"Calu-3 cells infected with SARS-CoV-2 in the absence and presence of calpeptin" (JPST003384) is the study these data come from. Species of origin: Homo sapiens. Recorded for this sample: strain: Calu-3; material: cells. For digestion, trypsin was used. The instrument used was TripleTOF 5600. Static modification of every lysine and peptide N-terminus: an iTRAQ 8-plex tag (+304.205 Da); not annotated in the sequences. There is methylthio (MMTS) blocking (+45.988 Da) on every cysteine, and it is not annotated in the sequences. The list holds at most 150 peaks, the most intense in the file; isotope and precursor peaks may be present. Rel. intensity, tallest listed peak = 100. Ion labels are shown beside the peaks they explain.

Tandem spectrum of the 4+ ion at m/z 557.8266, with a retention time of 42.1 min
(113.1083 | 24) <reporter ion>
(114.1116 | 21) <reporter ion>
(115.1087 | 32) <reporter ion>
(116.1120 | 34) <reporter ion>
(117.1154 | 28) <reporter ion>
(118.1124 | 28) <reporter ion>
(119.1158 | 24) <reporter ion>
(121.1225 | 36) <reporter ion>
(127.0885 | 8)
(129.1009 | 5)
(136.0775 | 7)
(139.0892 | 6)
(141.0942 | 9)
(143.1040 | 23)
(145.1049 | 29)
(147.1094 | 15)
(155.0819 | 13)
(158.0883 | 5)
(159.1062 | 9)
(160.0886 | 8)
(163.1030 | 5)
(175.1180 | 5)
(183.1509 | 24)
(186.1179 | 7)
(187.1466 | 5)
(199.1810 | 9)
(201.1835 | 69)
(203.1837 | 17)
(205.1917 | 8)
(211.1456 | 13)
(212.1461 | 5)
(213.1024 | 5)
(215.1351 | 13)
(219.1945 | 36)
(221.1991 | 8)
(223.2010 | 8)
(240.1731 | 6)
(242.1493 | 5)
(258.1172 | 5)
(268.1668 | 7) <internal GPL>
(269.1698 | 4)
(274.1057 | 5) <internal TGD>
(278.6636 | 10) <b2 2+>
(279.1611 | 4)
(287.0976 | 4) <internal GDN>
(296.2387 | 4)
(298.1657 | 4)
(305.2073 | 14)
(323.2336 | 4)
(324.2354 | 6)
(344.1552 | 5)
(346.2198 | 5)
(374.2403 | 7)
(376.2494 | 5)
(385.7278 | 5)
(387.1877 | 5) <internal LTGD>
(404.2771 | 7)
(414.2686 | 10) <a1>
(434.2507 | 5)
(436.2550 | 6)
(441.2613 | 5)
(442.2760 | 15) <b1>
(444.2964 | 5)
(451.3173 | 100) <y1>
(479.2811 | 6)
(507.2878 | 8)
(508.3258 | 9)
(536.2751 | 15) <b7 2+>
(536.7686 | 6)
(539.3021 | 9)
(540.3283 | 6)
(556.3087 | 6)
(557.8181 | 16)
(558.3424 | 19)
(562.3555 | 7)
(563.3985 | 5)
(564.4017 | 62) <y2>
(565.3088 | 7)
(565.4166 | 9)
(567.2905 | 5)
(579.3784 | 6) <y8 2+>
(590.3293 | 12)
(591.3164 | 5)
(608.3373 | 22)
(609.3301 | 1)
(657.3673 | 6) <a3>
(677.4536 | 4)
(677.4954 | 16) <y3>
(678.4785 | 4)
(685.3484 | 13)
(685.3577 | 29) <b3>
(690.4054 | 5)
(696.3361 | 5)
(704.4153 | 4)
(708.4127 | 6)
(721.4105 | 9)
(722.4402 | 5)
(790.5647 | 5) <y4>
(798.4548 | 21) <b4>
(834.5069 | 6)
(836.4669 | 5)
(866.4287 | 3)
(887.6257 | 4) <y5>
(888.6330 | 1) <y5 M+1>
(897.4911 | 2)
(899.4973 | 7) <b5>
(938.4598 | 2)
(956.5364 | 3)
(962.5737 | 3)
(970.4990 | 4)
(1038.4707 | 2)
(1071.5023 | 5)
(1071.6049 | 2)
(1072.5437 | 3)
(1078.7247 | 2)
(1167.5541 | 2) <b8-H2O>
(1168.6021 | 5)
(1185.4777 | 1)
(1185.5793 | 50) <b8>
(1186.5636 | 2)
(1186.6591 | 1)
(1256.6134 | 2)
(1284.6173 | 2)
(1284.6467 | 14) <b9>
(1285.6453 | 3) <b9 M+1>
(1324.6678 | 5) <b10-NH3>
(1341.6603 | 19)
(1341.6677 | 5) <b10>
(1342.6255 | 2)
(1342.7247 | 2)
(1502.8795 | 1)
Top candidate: HNELTGDNVGPLILK (99%)
Elemental formula: C85[13C]14H166N26[15N]2O29 | Calculated monoisotopic mass: 2227.2786 Da | Share of listed intensity explained: 45% | Cleavages seen: 13 of 14 | Protein: CDGSH iron-sulfur domain-containing protein 2 (CISD2, Q8N5K1) | Taxon: Homo sapiens | Order taken from the database: G6-D7